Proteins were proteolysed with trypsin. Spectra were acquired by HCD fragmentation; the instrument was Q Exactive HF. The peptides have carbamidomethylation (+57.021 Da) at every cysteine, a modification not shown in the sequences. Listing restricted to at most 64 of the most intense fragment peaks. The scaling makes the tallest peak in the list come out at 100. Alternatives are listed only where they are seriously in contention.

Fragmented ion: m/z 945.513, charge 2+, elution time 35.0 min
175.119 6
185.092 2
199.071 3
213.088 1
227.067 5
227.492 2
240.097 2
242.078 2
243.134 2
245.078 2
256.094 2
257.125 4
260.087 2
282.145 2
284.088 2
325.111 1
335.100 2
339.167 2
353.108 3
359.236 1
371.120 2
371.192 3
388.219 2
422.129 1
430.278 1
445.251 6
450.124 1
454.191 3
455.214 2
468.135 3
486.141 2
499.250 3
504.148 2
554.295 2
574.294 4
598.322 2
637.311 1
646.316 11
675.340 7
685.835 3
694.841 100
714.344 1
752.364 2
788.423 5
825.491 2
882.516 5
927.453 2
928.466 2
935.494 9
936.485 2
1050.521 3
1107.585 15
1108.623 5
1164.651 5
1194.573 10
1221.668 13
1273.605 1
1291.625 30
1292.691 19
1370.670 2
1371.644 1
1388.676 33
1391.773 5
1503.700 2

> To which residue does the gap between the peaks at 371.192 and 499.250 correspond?
A gap of 128.058 fits glutamine (Q), residue mass 128.059.

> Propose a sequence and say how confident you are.
LEQQVAGGPGAGGPQLAALR
Probability: 0.99

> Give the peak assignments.
175.119 y1, 243.134 b2, 359.236 y3, 371.192 b3, 430.278 y4, 499.250 b4, 598.322 b5, 825.491 y8, 882.516 y9, 1164.651 y13, 1221.668 y14, 1292.691 y15, 1391.773 y16

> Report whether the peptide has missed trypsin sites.
No site was missed.

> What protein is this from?
Laminin subunit beta 3 (LAMB3, F1MMK1), residues 752 to 771.